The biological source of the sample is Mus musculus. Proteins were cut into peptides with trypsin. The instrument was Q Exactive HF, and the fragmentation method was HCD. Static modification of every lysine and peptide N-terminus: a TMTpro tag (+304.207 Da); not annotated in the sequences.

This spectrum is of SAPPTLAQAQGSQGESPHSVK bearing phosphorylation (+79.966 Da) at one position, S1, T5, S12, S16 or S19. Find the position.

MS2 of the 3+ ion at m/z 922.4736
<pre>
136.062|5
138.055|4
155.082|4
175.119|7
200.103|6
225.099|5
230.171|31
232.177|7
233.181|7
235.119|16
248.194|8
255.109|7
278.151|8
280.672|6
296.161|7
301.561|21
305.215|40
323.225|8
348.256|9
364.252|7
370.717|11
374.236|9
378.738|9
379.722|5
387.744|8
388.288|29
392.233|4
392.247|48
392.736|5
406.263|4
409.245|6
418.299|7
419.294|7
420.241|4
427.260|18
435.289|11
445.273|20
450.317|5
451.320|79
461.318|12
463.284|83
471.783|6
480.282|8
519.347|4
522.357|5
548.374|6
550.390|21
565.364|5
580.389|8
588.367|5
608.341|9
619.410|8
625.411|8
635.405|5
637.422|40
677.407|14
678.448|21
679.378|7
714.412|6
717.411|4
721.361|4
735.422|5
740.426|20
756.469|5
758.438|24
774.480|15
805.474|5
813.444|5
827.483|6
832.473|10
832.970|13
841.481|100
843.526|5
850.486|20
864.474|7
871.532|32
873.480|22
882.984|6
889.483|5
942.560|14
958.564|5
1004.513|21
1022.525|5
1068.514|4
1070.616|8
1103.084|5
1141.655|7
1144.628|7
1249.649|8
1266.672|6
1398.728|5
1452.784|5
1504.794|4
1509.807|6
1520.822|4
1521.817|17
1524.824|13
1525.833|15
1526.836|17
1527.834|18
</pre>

Modified at S12: SAPPTLAQAQGS(+79.97)QGESPHSVK. y6+ at 958.564 and y8+ at 1144.628 can be matched with the modification on S12, but not with it on S16. Supporting ion data: b5+ at 758.438, b7+ at 942.560 and b8+ at 1070.616. Fit: S12, not T5. The ions y4++ at 387.744, y3+ at 637.422 and y4+ at 774.480 fit S12 and not S19.

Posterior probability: 98%
Interpreted peaks: 451.320 y1+ +K; 550.390 y2+ +V; 637.422 y3+ +S; 774.480 y4+ +H; 387.744 y4++; 958.564 y6+ +SP; 1144.628 y8+ +GE; 392.247 b1+ +S; 463.284 b2+ +A; 758.438 b5+ +PPT; 942.560 b7+ +LA; 1070.616 b8+ +Q; 1141.655 b9+ +A; 619.410 y3-H2O+; 756.469 y4-H2O+; 378.738 y4-H2O++; 1398.728 y11-H3PO4+; 1103.084 y19-H3PO4++; 445.273 b2-H2O+; 740.426 b5-H2O+; 364.252 a1+; 435.289 a2+; 200.103 internal-AQ; 225.099 internal-HS; 235.119 internal-PH; 278.151 internal-PPT-H2O; 296.161 internal-PPT; 409.245 internal-PPTL; 480.282 internal-PPTLA; 608.341 internal-PPTLAQ; 305.215 tag ion